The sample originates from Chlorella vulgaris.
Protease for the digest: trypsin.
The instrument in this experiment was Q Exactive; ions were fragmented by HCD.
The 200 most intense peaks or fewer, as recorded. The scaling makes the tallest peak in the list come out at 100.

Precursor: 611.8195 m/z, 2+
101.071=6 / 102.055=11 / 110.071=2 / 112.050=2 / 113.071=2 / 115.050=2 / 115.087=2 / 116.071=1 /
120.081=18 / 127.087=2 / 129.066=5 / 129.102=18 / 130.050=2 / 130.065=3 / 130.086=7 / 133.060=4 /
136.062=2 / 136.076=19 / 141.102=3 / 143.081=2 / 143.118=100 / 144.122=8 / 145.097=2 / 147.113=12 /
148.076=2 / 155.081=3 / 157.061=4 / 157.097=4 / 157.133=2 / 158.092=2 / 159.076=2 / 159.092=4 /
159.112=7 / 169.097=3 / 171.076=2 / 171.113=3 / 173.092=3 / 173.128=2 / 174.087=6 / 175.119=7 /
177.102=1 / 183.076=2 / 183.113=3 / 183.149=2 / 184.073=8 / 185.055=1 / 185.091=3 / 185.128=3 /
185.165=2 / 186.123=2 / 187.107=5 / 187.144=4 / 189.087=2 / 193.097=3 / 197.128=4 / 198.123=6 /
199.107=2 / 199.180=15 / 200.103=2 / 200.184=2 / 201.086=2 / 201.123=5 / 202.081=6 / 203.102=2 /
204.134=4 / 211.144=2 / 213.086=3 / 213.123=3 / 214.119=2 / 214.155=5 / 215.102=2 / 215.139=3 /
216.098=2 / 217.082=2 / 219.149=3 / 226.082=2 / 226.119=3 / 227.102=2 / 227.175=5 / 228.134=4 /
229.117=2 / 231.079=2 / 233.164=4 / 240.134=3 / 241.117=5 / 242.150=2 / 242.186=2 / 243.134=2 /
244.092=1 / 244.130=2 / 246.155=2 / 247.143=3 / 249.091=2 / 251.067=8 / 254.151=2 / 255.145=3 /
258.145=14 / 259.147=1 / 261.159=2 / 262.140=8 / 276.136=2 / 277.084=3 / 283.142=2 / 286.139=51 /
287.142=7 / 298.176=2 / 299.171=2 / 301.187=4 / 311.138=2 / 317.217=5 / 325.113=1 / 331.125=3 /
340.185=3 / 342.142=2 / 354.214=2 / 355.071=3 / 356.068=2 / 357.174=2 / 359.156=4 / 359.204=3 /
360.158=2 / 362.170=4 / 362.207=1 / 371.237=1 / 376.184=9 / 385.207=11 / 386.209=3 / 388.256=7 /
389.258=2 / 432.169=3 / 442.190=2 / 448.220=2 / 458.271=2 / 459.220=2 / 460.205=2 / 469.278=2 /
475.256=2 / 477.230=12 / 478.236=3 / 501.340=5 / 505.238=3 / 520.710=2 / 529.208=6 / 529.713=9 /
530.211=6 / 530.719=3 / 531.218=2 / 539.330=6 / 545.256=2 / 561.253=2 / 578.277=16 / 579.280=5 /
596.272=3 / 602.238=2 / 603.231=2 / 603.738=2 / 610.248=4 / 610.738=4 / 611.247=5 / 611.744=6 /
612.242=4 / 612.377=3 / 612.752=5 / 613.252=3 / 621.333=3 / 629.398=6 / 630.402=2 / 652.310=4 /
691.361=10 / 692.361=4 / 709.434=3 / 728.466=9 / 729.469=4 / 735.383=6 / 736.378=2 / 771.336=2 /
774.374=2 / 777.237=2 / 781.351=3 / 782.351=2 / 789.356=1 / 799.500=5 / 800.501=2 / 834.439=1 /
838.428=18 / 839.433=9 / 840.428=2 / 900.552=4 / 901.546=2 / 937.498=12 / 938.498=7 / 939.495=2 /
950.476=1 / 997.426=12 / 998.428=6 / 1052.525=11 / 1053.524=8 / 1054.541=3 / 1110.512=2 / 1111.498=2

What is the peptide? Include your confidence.
1. (cam)-IDVFLTTNDK | 85%

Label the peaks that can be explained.
y1 +K (147.113), y2 +D (262.140), y3 +N (376.184), y4 +T (477.230), y5 +T (578.277), y6 +L (691.361), y7 +F (838.428), y8 +V (937.498), y9 +D (1052.525), b1 +(cam)-I (171.113), b2 +D (286.139), b3 +V (385.207), y1-H2O (129.102), y1-NH3 (130.086), y2-H2O (244.130), y3-NH3 (359.156), y4-H2O (459.220), y4-NH3 (460.205), y5-NH3 (561.253), a1 (143.118), a2 (258.145), internal TT-H2O (185.091), internal DV-CO (187.107), internal LT-CO (187.144), internal LT-H2O (197.128), internal TT (203.102), internal DV (215.102), internal LT (215.139), internal TN (216.098), internal VF-CO (219.149), internal FL-CO (233.164), internal VF (247.143), internal FL (261.159), internal TND (331.125), internal DVF (362.170), internal FLT (362.207), internal TTND (432.169), internal DVFL (475.256), imm F (120.081), a1 isotope (144.122), a2 isotope (259.147), b2 isotope (287.142), y3-NH3 isotope (360.158), b3 isotope (386.209), y4 isotope (478.236), y5 isotope (579.280), y6 isotope (692.361), y7 isotope (839.433), y8 isotope (938.498), y8 2nd isotope (939.495), y9 isotope (1053.524)